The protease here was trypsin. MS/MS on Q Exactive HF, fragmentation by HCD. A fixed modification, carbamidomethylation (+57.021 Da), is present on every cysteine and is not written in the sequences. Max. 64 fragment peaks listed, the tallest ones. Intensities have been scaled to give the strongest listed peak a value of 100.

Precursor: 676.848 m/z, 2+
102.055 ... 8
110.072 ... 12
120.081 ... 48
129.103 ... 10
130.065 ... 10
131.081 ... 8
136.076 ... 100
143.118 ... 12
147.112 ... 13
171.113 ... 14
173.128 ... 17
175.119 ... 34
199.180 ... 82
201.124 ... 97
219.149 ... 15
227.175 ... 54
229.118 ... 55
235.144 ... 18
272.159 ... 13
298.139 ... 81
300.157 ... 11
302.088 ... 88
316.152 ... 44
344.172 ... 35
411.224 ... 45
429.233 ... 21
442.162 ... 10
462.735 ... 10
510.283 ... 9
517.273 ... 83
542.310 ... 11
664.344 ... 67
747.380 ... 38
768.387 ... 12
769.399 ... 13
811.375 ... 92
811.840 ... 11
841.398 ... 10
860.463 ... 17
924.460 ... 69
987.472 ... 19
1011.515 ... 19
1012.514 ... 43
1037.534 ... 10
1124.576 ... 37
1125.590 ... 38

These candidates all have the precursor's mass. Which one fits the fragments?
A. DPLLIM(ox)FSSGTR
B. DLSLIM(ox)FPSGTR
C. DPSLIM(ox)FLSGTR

Chosen: B (DLSLIM(ox)FPSGTR). Number of matched b and y ions: 1 for A, 12 for B and 1 for C.

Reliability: almost certain, 99%
Fragment matches: 175.12 is y1 +R | 517.27 is y5 | 664.34 is y6 +F | 811.38 is y7 +M(ox) | 924.46 is y8 +I | 462.74 is y8++ | 1037.53 is y9 +L | 1124.58 is y10 +S | 229.12 is b2 +DL | 316.15 is b3 +S | 429.23 is b4 +L | 542.31 is b5 +I | 747.38 is y7-CH4SO | 860.46 is y8-CH4SO | 298.14 is b3-H2O | 411.22 is b4-H2O | 201.12 is a2 | 199.18 is internal-LI-CO | 227.18 is internal-LI | 120.08 is Imm-F